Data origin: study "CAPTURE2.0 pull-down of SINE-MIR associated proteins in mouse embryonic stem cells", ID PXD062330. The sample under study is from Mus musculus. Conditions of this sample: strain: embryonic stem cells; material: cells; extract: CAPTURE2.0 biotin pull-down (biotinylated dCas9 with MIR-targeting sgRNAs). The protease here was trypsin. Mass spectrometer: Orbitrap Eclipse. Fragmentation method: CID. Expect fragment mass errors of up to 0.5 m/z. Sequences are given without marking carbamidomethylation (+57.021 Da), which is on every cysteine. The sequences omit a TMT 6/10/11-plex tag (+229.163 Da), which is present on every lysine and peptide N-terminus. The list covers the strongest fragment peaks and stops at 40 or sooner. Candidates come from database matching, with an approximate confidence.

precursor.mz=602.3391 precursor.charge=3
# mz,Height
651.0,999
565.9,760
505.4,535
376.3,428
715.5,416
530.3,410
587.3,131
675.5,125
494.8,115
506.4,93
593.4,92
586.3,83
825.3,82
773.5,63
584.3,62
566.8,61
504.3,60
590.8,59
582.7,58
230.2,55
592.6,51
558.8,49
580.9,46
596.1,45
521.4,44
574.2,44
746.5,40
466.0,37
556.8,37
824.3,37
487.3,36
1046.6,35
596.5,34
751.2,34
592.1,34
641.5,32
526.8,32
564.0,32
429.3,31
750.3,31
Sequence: VVDTESGAAAAVEK
P(correct): 90%
Chemical formula: C72[13C]8H135N17[15N]2O27
Theoretical neutral mass: 1803.9984 Da
Precursor error: -1.6 ppm
Bonds covered: 6 of 13
From protein: DNA (cytosine-5)-methyltransferase 1 (Dnmt1, P13864)
Protein's organism: Mus musculus
Precursor neutral mass: 1803.995 Da
Order not shown by the fragments: V1-E5, S6-A8, A11-V12
Fragment annotation: 376.3 y1 | 494.8 b8(2+) | 505.4 y2 | 506.4 y2 M+1 | 521.4 b9-H2O(2+) | 530.3 b9(2+) | 556.8 b10-H2O(2+) | 565.9 b10(2+) | 586.3 y3-H2O | 587.3 y3-NH3 | 596.5 prec-H2O(3+) | 651.0 b12(2+) | 675.5 y4 | 715.5 b13(2+) | 746.5 y5 | 773.5 b5